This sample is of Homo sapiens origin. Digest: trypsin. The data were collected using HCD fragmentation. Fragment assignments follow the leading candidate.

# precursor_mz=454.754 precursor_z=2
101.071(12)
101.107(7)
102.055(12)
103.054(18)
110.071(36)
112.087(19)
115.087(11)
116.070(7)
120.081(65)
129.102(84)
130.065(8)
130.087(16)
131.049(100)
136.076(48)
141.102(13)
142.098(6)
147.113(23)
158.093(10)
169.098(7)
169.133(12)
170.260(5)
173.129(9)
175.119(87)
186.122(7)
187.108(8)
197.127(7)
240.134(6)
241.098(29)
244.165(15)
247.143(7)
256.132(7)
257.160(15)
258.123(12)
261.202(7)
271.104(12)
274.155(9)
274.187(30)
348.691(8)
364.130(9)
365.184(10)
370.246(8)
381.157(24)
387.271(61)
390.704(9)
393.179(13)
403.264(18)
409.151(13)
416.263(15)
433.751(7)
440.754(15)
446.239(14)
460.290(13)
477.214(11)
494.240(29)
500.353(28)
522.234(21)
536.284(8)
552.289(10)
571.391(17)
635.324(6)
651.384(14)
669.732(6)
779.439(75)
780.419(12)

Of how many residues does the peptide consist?
Its length is 7 residues.

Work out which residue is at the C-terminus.
The residue is arginine (R).

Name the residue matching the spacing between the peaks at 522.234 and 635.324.
The separation is 113.090, consistent with leucine or isoleucine (L/I) at residue mass 113.084.

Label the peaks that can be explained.
y1 +R (175.119) | y2 +V (274.187) | y3 +L (387.271) | y6 +FMD (780.419) | y6²⁺ (390.704) | b4 (522.234) | b5 +L (635.324) | y1-NH3 (158.093) | y2-NH3 (257.160) | y3-NH3 (370.246) | a1 (101.107) | a4 (494.240) | parent-NH3²⁺ (446.239) | imm(R-NH3) (112.087) | imm(F) (120.081)

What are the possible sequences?
KFMDLVR (90%)

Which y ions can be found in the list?
y1, y2, y3 and y6.

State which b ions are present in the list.
b4 and b5.